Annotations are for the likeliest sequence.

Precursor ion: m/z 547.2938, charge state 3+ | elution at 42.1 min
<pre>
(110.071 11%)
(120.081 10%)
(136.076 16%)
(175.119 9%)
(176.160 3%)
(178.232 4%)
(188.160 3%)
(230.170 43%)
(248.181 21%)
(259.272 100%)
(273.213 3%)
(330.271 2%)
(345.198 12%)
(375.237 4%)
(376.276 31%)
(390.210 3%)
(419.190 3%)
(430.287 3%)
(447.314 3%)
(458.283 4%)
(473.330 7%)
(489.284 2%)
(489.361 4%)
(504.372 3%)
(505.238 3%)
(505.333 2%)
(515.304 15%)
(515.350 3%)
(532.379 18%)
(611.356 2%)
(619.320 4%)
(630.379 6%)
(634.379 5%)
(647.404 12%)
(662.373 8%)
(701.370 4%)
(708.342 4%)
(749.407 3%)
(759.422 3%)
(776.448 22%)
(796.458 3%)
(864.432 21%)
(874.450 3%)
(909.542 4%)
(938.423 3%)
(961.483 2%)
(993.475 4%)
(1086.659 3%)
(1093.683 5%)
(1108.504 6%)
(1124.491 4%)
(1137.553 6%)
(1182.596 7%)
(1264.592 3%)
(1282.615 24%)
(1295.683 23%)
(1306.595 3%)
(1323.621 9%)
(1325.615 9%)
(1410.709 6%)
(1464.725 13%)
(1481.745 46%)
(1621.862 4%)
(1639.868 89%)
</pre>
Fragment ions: 120.08 (F immonium), 230.17 (whole tag), 345.20 (b1), 376.28 (y1), 430.29 (a2), 458.28 (b2), 515.30 (b3), 515.35 (y2-NH3), 532.38 (y2), 630.38 (y3-NH3), 634.38 (a4), 647.40 (y3), 662.37 (b4), 749.41 (b5), 759.42 (y4-NH3), 776.45 (y4), 864.43 (b6), 874.45 (y5-NH3), 961.48 (y6-NH3), 993.48 (b7), 1108.50 (b8), 1182.60 (y8), 1295.68 (y9), 1639.87 (prec)
Peptide call: (+229.16)-DLGFSDEDRK(+229.16) - firm, 99%
Formula: C65[13C]8H116N16[15N]2O24; Explained intensity: 49%; Cleavages seen: 9 of 9; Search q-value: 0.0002; Taxon: Bacillus subtilis; Precursor neutral mass: 1638.860 Da; Residues whose order the peaks leave open: none

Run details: Source organism: Bacillus subtilis PY79. Spores lysed in 8 M urea, reduced with TCEP, alkylated with chloroacetamide, digested with LysC and trypsin, C18 desalted, TMT10plex labelled, high-pH reversed-phase fractionated into 8 fractions; nano-UPLC C18 with Orbitrap Fusion Lumos HCD data-dependent acquisition. Experimental condition: strain: PY79; material: mature spores; extract: high pH reversed-phase peptide fraction; fraction: 2. The digest was prepared with trypsin.